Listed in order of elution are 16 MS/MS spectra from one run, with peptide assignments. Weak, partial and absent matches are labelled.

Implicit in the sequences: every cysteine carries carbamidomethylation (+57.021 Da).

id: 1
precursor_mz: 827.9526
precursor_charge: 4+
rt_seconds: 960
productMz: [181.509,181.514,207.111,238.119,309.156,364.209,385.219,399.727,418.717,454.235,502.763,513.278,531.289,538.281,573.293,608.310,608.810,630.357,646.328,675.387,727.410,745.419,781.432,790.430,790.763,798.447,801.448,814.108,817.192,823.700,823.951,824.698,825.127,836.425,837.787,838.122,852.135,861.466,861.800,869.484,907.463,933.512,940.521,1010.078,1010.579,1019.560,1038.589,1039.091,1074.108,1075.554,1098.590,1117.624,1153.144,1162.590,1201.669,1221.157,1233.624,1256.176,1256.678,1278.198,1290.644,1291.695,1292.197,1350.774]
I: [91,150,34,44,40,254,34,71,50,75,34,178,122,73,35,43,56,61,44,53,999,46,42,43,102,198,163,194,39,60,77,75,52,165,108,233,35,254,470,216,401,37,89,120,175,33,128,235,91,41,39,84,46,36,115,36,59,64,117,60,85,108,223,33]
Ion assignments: y5 (531.29) | y6 +V (630.36) | y7 +P (727.41) | y7++ (364.21) | y8 +A (798.45) | y8++ (399.73) | y9 +A (869.48) | y10 +A (940.52) | y12 +SA (1098.59) | y20++ (1010.08) | y21++ +G (1038.59) | y22++ +A (1074.11) | y23++ +S (1117.62) | y23+++ (745.42) | y24++ +A (1153.14) | y25++ +P (1201.67) | y25+++ (801.45) | y26+++ +A (825.13) | b3 +RVE (385.22) | b4 +Q (513.28) | b7 +PPE (836.43) | b7++ (418.72) | b8 +A (907.46) | b8++ (454.24) | b9++ +P (502.76) | b10 +A (1075.55) | b10++ (538.28) | b11 +S (1162.59) | b12 +A (1233.62) | b13 +G (1290.64) | b23+++ (790.43) | b24+++ +A (814.11) | b25++ +A (1256.18) | b25+++ (837.79) | b26++ +A (1291.70) | b26+++ (861.47) | y4-NH3++ (207.11) | b12-H2O++ (608.31) | precursor-NH3++++ (823.70) | b12-H2O++ M+1 (608.81) | b23+++ M+1 (790.76) | precursor-NH3++++ M+1 (823.95) | b25+++ M+1 (838.12) | b26+++ M+1 (861.80) | y20++ M+1 (1010.58) | y21++ M+1 (1039.09) | b25++ M+1 (1256.68) | b26++ M+1 (1292.20)
Suggested sequence: RVEQPPEAPASAGPVKRPVPFSAAAAPVTASPR, 99%
Elemental formula: C147H238N44O43
Intensity explained: 89%
Order not fixed by the main ion series: R1-E3, P5-E7, P14-F21, S22-A23, T29-R33

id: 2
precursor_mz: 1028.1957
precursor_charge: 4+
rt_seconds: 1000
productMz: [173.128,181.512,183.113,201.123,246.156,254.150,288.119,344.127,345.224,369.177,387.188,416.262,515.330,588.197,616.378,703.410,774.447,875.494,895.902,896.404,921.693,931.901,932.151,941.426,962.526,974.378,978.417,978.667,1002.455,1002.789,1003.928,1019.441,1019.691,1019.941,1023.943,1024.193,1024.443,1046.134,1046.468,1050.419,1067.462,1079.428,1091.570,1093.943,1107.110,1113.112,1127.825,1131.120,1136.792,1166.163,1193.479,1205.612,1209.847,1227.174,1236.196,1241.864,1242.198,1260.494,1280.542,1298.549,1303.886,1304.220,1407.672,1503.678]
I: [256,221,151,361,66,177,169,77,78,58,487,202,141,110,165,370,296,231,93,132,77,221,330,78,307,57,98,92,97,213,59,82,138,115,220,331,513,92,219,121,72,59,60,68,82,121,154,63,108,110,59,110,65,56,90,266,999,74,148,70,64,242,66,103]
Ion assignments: y2 +AR (246.16) | y3 +V (345.22) | y4 +A (416.26) | y5 +V (515.33) | y6 +T (616.38) | y7 +S (703.41) | y8 +A (774.45) | y9 +T (875.49) | y10 +S (962.53) | y11 +E (1091.57) | y12 +N (1205.61) | y14 +SD (1407.67) | y17++ +HDM (895.90) | y20++ +PMD (1067.46) | y28+++ (1002.46) | y29+++ +M (1046.13) | y34+++ (1241.86) | y36+++ +AD (1303.89) | b2 +VT (201.12) | b4 +AD (387.19) | b9 (974.38) | b2-H2O (183.11) | b3-H2O (254.15) | b4-H2O (369.18) | a2 (173.13) | precursor-NH3++++ (1023.94) | internal TAD (288.12) | internal DPM (344.13) | internal PMDED (588.20) | y17++ M+1 (896.40) | y28+++ M+1 (1002.79) | precursor-NH3++++ M+1 (1024.19) | precursor-NH3++++ M+2 (1024.44) | y29+++ M+1 (1046.47) | y34+++ M+1 (1242.20) | y36+++ M+1 (1304.22)
Suggested sequence: VTADPMDEDMPSPPARHEPMDHDMSDNESTASTVAVAR, 90%
Elemental formula: C166H261N49O65S4
Intensity explained: 71%
Order not fixed by the main ion series: V1-T2, A3-D4, P5-D9, P11-E18, P19-D21, H22-M24, S25-D26, A37-R38

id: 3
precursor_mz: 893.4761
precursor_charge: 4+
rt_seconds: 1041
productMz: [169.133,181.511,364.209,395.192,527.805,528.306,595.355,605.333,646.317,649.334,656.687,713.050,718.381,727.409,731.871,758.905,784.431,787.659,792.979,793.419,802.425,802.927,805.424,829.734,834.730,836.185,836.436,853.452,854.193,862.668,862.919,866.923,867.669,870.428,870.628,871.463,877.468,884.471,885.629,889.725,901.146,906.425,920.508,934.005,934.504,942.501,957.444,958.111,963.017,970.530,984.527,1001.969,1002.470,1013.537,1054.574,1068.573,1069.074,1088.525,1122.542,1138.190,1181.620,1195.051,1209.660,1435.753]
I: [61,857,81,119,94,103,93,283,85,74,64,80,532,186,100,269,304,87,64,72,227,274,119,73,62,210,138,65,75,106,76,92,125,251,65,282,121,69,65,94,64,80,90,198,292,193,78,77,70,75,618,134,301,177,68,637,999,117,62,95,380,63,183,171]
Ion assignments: y9 (727.41) | y9++ (364.21) | y10 +G (784.43) | y11 +S (871.46) | y12 +A (942.50) | y13 +A (1013.54) | y15 +PV (1209.66) | y15++ (605.33) | y17 +PE (1435.75) | y17++ (718.38) | y19++ +PA (802.43) | b14++ (758.91) | b17++ +PPG (884.47) | b18++ +V (934.01) | b19++ +T (984.53) | b19+++ (656.69) | b21++ +PA (1068.57) | b23++ +PE (1181.62) | b25+++ +PV (853.45) | y19-H2O++ (793.42) | y25-NH3++ (1069.07) | internal PAPE (395.19) | y19++ M+1 (802.93) | b18++ M+1 (934.50)
Suggested sequence: CRLLPGSRPPGEPVPPGVTPAPEPVAASGPGAGAAGVK, 90%
Elemental formula: C157H256N46O47S
Intensity explained: 58%
Order not fixed by the main ion series: C1-V14, P15-G17, P20-A21, P22-E23, P24-V25, P30-K38

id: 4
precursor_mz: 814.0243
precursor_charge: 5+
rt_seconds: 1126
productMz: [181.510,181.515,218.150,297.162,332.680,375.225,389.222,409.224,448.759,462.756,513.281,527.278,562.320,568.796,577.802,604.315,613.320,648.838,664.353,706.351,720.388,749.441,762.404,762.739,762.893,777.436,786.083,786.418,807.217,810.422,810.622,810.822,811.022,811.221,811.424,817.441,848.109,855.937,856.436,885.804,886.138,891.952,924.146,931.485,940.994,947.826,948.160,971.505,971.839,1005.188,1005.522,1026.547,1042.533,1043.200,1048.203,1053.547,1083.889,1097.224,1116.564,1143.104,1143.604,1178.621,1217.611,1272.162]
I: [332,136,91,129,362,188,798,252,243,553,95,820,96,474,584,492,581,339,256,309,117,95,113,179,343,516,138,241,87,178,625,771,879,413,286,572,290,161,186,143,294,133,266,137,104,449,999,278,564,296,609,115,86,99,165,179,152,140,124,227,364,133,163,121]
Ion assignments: y2 +AK (218.15) | y6 (562.32) | y8 +AS (720.39) | y9 +P (817.44) | y9++ (409.22) | y10 +N (931.49) | y12 +GQ (1116.56) | y13 +T (1217.61) | y19++ (940.99) | y23++ (1143.10) | y23+++ (762.40) | y24++ +A (1178.62) | y24+++ (786.08) | y25+++ +W (848.11) | y26+++ +L (885.80) | y27+++ +D (924.15) | y28+++ +A (947.83) | y29+++ +A (971.51) | y30+++ +T (1005.19) | y31+++ +E (1048.20) | y32+++ +F (1097.22) | b5++ (297.16) | b6 +A (664.35) | b6++ (332.68) | b7 +L (777.44) | b7++ (389.22) | b8++ +F (462.76) | b9 +E (1053.55) | b9++ (527.28) | b10++ +T (577.80) | b11++ +A (613.32) | b12++ +A (648.84) | b13++ +D (706.35) | b14++ +L (762.89) | b15++ +W (855.94) | b30+++ (1083.89) | b10-H2O++ (568.80) | b11-H2O++ (604.32) | a7 (749.44) | precursor-H2O^5 (810.42) | precursor-NH3^5 (810.62) | y23+++ M+1 (762.74) | y24+++ M+1 (786.42) | precursor-NH3^5 M+1 (810.82) | precursor-NH3^5 M+2 (811.02) | precursor-NH3^5 M+3 (811.22) | b15++ M+1 (856.44) | y26+++ M+1 (886.14) | y28+++ M+1 (948.16) | y29+++ M+1 (971.84) | y30+++ M+1 (1005.52) | y23++ M+1 (1143.60)
Suggested sequence: LREHGALFETAADLWAPHAVADHKLVTGQNPASSSAVAK, 99%
Elemental formula: C180H281N53O55
Intensity explained: 90%
Order not fixed by the main ion series: L1-G5, P17-V20, A21-V26, G28-Q29, A32-S33, S34-V37, A38-K39

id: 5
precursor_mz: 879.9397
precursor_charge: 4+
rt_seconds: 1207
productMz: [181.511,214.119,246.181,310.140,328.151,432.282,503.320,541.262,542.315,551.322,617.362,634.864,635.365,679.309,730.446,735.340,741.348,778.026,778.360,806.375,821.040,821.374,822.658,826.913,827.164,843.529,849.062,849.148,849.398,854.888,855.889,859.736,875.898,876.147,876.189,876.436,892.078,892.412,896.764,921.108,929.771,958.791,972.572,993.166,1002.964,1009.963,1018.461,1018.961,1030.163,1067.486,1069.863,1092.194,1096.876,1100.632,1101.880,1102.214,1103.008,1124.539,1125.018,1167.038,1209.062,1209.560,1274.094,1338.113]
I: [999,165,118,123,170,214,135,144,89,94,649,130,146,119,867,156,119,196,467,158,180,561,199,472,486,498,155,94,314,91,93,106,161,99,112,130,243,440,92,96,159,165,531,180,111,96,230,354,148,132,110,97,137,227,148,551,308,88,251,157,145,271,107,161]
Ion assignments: y2 +VK (246.18) | y4 +SV (432.28) | y5 +A (503.32) | y6 +N (617.36) | y7 +L (730.45) | y8 +L (843.53) | y9 +E (972.57) | y10 +Q (1100.63) | y12++ +PA (634.86) | y33+++ (1101.88) | b3 +GGV (214.12) | b6 +PTE (541.26) | b24++ (1125.02) | b26++ +PA (1209.06) | b26+++ (806.38) | b27+++ +Q (849.06) | b28+++ +E (892.08) | b29+++ +L (929.77) | y17-NH3++ (826.91) | b9-H2O (821.37) | internal PTE-H2O (310.14) | internal PTE (328.15) | y12++ M+1 (635.37) | b27+++ M+1 (849.40) | b28+++ M+1 (892.41) | y33+++ M+1 (1102.21) | b26++ M+1 (1209.56)
Suggested sequence: GGVPTEPNSPM[Oxidation]PGRKPAGTGGGDDPAQELLNASVVK, 90%
Elemental formula: C148H242N44O53S
Intensity explained: 54%
Order not fixed by the main ion series: G1-V3, P4-E6, P7-D24, P25-A26, S33-V34, V35-K36

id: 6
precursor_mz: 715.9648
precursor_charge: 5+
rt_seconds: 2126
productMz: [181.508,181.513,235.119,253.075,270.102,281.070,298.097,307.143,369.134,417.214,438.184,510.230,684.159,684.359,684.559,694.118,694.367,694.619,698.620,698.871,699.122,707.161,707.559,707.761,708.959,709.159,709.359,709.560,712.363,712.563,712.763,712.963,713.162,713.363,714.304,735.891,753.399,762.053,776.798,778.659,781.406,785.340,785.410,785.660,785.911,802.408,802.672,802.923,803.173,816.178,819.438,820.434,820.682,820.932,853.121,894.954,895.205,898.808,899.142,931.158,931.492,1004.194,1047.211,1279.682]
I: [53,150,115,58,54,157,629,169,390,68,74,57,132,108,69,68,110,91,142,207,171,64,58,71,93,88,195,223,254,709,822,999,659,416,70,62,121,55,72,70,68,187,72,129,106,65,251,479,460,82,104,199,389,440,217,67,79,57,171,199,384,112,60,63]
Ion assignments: y2 +CK (307.14) | y3 +M (438.18) | y22+++ (819.44) | y23+++ +T (853.12) | y24+++ +H (898.81) | y25+++ +P (931.16) | b2 +CH (298.10) | b3 +A (369.13) | b6 +PTF (714.30) | b7 +A (785.34) | b9++ +PH (510.23) | a2 (270.10) | precursor-H2O^5 (712.36) | precursor-NH3^5 (712.56) | internal APTF (417.21) | precursor-NH3^5 M+1 (712.76) | precursor-NH3^5 M+2 (712.96) | precursor-NH3^5 M+3 (713.16) | y24+++ M+1 (899.14) | y25+++ M+1 (931.49)
Suggested sequence: CHAPTFAPHTTVLAAIERPREEVLAVAAEMCK, 90%
Elemental formula: C155H251N45O46S3
Intensity explained: 50%
Order not fixed by the main ion series: C1-H2, P4-F6, T11-E29, C31-K32

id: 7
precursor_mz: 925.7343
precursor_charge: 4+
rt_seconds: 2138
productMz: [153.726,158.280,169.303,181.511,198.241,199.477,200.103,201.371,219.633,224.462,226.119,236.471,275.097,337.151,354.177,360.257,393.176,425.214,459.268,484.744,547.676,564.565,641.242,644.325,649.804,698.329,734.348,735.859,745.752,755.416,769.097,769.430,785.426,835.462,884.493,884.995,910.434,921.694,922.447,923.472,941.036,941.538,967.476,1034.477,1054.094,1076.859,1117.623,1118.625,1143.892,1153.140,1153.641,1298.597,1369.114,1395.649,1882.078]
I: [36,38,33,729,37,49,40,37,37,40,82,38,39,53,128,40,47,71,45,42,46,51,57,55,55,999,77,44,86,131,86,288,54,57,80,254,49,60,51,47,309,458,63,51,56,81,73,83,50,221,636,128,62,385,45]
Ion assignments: y5 (459.27) | y9 (755.42) | y14 (1298.60) | y14++ (649.80) | y15 +P (1395.65) | y15++ (698.33) | y19++ (910.43) | b14++ (785.43) | b16++ +VV (884.49) | b17++ +L (941.04) | b20++ +PQQ (1117.62) | b21++ +A (1153.14) | b21+++ (769.10) | internal AGA (200.10) | internal PAG (226.12) | internal PQQ (354.18) | internal PQQA (425.21) | internal PPSEDD (641.24) | b17++ M+1 (941.54)
Suggested sequence: TVESFKPPRVPSMLVVLPQQAPPSEDDPAGAGGGLR, 60%

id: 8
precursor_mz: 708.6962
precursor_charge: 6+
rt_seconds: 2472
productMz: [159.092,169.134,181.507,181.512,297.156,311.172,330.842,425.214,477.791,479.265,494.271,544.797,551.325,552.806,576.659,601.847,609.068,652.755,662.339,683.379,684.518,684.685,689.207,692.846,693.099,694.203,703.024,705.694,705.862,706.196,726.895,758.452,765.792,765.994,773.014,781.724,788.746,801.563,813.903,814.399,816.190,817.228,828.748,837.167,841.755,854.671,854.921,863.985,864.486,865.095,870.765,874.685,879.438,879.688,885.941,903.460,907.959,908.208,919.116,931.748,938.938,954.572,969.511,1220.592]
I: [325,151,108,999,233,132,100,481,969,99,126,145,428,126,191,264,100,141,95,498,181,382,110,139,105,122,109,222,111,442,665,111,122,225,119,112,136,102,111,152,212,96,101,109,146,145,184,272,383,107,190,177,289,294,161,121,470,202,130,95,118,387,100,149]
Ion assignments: y7 (758.45) | y9 +PV (954.57) | y9++ (477.79) | y10++ +F (551.33) | y11++ +T (601.85) | y12++ +Y (683.38) | y13++ +S (726.90) | y17+++ (662.34) | b4 (297.16) | b5 +Q (425.21) | precursor-H2O^6 (705.69) | precursor-NH3^6 (705.86) | imm. W (159.09)
Suggested sequence: AGPAQPVIVYVRPEDEYLHQVCSWSYTFPVTSRPVAK, 90%
Elemental formula: C195H292N50O55S
Intensity explained: 34%
Order not fixed by the main ion series: A1-A4, P6-Q20, V21-W24, P29-V30, T31-K37

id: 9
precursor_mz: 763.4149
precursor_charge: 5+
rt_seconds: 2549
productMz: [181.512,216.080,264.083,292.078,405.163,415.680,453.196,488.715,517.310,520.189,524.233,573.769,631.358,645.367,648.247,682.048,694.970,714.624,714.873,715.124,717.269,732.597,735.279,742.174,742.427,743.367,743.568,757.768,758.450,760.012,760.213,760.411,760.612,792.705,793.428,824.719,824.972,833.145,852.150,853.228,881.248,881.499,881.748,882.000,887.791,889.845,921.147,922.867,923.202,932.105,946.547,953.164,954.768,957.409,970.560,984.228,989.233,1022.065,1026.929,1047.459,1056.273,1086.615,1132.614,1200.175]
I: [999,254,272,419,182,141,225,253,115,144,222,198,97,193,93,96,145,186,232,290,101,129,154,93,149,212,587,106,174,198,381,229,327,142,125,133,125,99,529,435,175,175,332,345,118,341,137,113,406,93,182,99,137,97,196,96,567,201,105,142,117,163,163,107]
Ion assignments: y4 (517.31) | y5 +Q (645.37) | y6 +I (758.45) | y10 (1132.61) | y18++ (1022.07) | y22+++ (833.15) | y23+++ +G (852.15) | y24+++ +L (889.85) | y25+++ +V (922.87) | y26+++ +A (946.55) | y28+++ +GA (989.23) | y29+++ +I (1026.93) | b2 +CM (292.08) | b3 +L (405.16) | b4 +D (520.19) | b6 +GA (648.25) | b7 +S (735.28) | b11 (1047.46) | y14-H2O++ (793.43) | b7-H2O (717.27) | a2 (264.08) | precursor-NH3^5 (760.01) | precursor-NH3^5 M+1 (760.21) | precursor-NH3^5 M+2 (760.41) | precursor-NH3^5 M+3 (760.61)
Suggested sequence: CMLDGASIGAAVLGVQVKPTIKEVDKSGMVIQTLQR, 90%
Elemental formula: C164H286N46O51S3
Intensity explained: 40%
Order not fixed by the main ion series: C1-M2, G5-A6, G9-A10, V15-K18, P19-K26, S27-V30, T33-R36

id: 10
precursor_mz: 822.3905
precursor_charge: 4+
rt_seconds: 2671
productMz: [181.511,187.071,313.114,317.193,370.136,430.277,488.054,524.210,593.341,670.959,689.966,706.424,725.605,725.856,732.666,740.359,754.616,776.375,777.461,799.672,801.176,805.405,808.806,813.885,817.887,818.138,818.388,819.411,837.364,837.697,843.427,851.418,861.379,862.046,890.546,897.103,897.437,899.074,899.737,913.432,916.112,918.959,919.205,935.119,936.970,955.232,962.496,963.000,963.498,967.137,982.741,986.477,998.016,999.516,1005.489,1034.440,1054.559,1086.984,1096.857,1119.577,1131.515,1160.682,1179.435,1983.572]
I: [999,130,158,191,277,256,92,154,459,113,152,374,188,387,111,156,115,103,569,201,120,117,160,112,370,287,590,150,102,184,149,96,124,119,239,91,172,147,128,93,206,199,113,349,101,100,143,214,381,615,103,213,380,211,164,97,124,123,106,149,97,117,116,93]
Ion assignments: y3 +AAR (317.19) | y4 +L (430.28) | y5 +Y (593.34) | y6 +L (706.42) | y7 +A (777.46) | y8 +L (890.55) | y11 +GNV (1160.68) | y17++ (962.50) | y18++ +A (998.02) | y19++ +L (1054.56) | y23+++ (843.43) | y27+++ (967.14) | b2 +EG (187.07) | b13 (1179.44) | b24+++ (799.67) | b25+++ +L (837.36) | b4-H2O (313.11) | b5-H2O (370.14) | b7-H2O (524.21) | precursor-H2O++++ (817.89) | precursor-NH3++++ (818.14) | precursor-NH3++++ M+1 (818.39) | b25+++ M+1 (837.70) | y17++ M+1 (963.00) | y17++ M+2 (963.50)
Suggested sequence: EGSGGPGGCGAYELASECHHLGNVLALYLAAR, 90%
Elemental formula: C140H216N42O46S2
Intensity explained: 51%
Order not fixed by the main ion series: E1-G2, S3-G5, P6-C9, G10-E13, S16-L21, G22-V24, A30-R32

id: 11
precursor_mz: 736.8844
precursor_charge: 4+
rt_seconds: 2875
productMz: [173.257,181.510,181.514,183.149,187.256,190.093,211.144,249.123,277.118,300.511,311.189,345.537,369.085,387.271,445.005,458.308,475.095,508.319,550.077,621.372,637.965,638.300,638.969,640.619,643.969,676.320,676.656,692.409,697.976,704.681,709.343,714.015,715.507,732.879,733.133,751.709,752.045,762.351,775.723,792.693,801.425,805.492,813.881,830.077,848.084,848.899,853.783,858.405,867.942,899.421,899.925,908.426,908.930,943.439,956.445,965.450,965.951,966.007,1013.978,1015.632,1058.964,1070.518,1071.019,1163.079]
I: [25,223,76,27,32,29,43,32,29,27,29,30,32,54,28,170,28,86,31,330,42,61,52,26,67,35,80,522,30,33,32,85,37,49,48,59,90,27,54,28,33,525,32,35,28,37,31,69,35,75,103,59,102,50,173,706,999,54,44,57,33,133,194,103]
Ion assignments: y3 +VLR (387.27) | y4 +A (458.31) | y5 +Y (621.37) | y5++ (311.19) | y6 +A (692.41) | y7 +L (805.49) | y9 +PL (1015.63) | y9++ (508.32) | b2 +EF (277.12) | b17++ (908.43) | b18++ +N (965.45) | b18+++ (643.97) | b19++ +P (1013.98) | b19+++ (676.32) | b20++ +L (1070.52) | b20+++ (714.02) | b21+++ +L (751.71) | b16-H2O++ (848.90) | b17-H2O++ (899.42) | b18-H2O++ (956.45) | a2 (249.12) | internal PL-CO (183.15) | internal PL (211.14) | b19+++ M+1 (676.66) | b21+++ M+1 (752.05) | b17-H2O++ M+1 (899.93) | b17++ M+1 (908.93) | b18++ M+1 (965.95) | b20++ M+1 (1071.02)
Suggested sequence: EFLALTAHDDDRSTAATNPLLAYAVLR, 90%
Elemental formula: C130H206N36O42
Intensity explained: 76%
Order not fixed by the main ion series: E1-F2, L3-T17, V25-R27

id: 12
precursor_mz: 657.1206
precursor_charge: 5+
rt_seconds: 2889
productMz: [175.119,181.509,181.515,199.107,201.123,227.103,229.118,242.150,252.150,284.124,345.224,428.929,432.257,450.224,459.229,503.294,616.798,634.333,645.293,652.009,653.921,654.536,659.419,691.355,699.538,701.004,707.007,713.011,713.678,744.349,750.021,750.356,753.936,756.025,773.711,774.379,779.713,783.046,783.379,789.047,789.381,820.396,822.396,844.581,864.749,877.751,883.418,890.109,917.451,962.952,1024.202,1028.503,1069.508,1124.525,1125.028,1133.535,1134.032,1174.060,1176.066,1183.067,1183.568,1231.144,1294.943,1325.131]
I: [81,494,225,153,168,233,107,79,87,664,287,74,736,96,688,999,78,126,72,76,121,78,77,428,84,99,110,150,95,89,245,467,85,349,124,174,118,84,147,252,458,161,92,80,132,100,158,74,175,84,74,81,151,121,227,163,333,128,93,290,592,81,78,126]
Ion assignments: y1 +R (175.12) | y3 +GI (345.22) | y4 +S (432.26) | y5 +A (503.29) | y5++ (252.15) | y6 +M (634.33) | y7 +G (691.36) | y8 +E (820.40) | y9 +P (917.45) | y9++ (459.23) | y15++ (822.40) | b2 +EV (229.12) | b18+++ (713.01) | b19++ +E (1133.54) | b19+++ (756.03) | b20++ +V (1183.07) | b20+++ (789.05) | b23+++ +PEG (883.42) | y9-H2O++ (450.22) | b19-H2O++ (1124.53) | b19-NH3++ (1125.03) | b20-H2O++ (1174.06) | a2 (201.12) | internal PE-CO (199.11) | internal PE (227.10) | internal LQ (242.15) | internal PEG (284.12) | b20+++ M+1 (789.38) | b19++ M+1 (1134.03) | b20++ M+1 (1183.57)
Suggested sequence: EVETLFHEFGHALQHM[Oxidation]LTEVPEGMASGIR, 90%
Elemental formula: C144H221N39O45S2
Intensity explained: 66%
Order not fixed by the main ion series: E1-V2, E3-Q14, H15-T18, G27-I28

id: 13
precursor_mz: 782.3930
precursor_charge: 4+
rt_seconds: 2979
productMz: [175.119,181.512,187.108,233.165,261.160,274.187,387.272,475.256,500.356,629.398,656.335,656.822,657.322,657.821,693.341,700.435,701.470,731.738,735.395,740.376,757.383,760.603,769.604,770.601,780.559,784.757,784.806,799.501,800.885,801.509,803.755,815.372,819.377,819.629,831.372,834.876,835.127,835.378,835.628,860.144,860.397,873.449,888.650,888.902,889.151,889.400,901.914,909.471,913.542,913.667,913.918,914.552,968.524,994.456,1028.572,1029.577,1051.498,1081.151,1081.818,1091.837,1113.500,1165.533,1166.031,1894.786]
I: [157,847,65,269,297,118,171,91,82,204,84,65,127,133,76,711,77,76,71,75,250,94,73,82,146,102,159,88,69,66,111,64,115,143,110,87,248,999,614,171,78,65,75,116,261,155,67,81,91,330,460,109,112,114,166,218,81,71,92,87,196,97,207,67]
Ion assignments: y1 +R (175.12) | y2 +V (274.19) | y3 +L (387.27) | y4 +L (500.36) | y5 +E (629.40) | y6 +A (700.44) | y7 +V (799.50) | y8 +N (913.54) | y9 +D (1028.57) | b6 (656.34) | b7 +T (757.38) | b12++ (656.82) | b9-H2O++ (475.26)
Suggested sequence: GREAELTPLCNAAQSDSANLDNVAELLVR, 90%
Elemental formula: C129H216N40O48S
Intensity explained: 21%
Order not fixed by the main ion series: G1-L6, P8-A12, A13-L20

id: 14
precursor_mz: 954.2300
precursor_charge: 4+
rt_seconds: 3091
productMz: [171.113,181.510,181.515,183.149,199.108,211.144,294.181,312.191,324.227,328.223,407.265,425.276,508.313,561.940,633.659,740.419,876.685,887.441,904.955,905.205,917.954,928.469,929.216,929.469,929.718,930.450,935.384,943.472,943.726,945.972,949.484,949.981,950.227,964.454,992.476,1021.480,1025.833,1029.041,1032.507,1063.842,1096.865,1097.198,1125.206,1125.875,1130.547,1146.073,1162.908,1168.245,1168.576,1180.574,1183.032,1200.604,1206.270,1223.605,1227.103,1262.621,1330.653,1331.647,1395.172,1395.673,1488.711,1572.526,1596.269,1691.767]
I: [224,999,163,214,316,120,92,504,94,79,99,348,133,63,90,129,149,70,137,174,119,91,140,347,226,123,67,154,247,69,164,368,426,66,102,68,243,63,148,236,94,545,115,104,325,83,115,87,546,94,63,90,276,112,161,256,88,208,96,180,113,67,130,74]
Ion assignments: y8 (1032.51) | y15++ (949.48) | y21++ (1330.65) | y21+++ (887.44) | y22++ +E (1395.17) | y22+++ (930.45) | y23+++ +W (992.48) | y25+++ +DV (1063.84) | y26+++ +V (1096.87) | y27+++ +T (1130.55) | y28+++ +L (1168.25) | b2 +TP (199.11) | b3 +I (312.19) | b4 +L (425.28) | b7 +TVD (740.42) | b3-H2O (294.18) | b4-H2O (407.27) | b5-H2O (508.31) | a2 (171.11) | precursor-NH3++++ (949.98) | internal PIL (324.23) | internal ILT (328.22) | precursor-NH3++++ M+1 (950.23) | y22++ M+1 (1395.67)
Suggested sequence: TPILTVDVWEHAYYIDVQNRRPDYITTFMEK, 90%
Elemental formula: C175H261N43O51S
Intensity explained: 39%
Order not fixed by the main ion series: T1-P2, H11-D16, V17-D23, Y24-K31

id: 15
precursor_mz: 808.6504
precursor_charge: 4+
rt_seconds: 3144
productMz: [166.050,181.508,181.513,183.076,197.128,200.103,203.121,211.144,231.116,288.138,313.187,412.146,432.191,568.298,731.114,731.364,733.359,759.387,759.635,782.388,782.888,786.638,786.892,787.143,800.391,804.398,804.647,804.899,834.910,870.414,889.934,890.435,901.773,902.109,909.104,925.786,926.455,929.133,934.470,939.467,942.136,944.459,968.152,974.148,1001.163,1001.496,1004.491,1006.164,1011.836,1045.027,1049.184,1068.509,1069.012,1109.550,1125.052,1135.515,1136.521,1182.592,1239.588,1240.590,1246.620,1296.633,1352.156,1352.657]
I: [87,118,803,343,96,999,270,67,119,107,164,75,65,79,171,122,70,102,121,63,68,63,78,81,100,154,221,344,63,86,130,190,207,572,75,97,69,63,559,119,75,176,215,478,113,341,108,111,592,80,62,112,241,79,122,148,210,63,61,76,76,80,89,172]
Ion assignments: y6 (733.36) | y13++ (782.39) | y15++ +NT (889.93) | y16++ +V (939.47) | y18++ +EE (1068.51) | y19++ +I (1125.05) | y23++ (1352.16) | y23+++ (901.77) | y25+++ +GA (944.46) | y27+++ +GL (1001.16) | b2 +MV (231.12) | b3 +G (288.14) | a2 (203.12) | precursor-NH3++++ (804.40) | y13++ M+1 (782.89) | precursor-NH3++++ M+1 (804.65) | precursor-NH3++++ M+2 (804.90) | y15++ M+1 (890.44) | y23+++ M+1 (902.11) | y27+++ M+1 (1001.50) | y18++ M+1 (1069.01) | y23++ M+1 (1352.66)
Suggested sequence: MVGLGAPDELIEEVNTVTQEHHVAMQLDR, 90%
Elemental formula: C137H223N39O47S2
Intensity explained: 36%
Order not fixed by the main ion series: M1-V2, G5-A6, P7-L10, N15-T16, V17-V23, A24-R29

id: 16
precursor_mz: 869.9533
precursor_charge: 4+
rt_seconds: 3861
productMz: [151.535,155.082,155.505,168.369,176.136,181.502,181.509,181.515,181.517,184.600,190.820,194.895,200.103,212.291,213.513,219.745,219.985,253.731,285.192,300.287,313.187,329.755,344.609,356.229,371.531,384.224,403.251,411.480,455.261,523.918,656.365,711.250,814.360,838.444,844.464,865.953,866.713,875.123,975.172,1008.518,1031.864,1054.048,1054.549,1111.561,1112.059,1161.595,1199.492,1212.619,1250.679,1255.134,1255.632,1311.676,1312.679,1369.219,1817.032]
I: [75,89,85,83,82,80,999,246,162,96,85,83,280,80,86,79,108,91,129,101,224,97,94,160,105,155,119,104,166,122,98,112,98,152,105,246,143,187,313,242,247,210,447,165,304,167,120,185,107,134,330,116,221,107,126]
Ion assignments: y8 (844.46) | y19++ (1054.05) | y20++ +D (1111.56) | y23++ +STV (1255.13) | y24++ +L (1311.68) | y29+++ (1031.86) | b3 +GAA (200.10) | b4 +L (313.19) | b5 +A (384.22) | b6 +A (455.26) | a4 (285.19) | a5 (356.23) | y19++ M+1 (1054.55) | y20++ M+1 (1112.06) | y23++ M+1 (1255.63)
Suggested sequence: GAALAATDALLSTVDPAM[Oxidation]LVQHFSHVVGNGTIQR, 90%
Elemental formula: C151H246N44O48S
Intensity explained: 35%
Order not fixed by the main ion series: G1-A3, T7-L10, S12-V14, P16-V26, V27-R34

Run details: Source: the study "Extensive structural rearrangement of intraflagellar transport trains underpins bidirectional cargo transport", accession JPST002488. The sample originates from Chlamydomonas reinhardtii. Experimental condition: strain: CC-4422 (dhc1b-3, mt+); genotype: dhc1b-3 temperature-sensitive dynein-2 heavy chain mutant; material: cilia; treatment: 34 °C for 10 hours, in situ DSSO cross-linking; medium: Tris-acetate-phosphate (TAP); extract: DSSO cross-linked peptides, size exclusion chromatography fraction; fraction: SEC A4. Proteins were subjected to digestion with trypsin. These spectra were measured on Orbitrap Eclipse.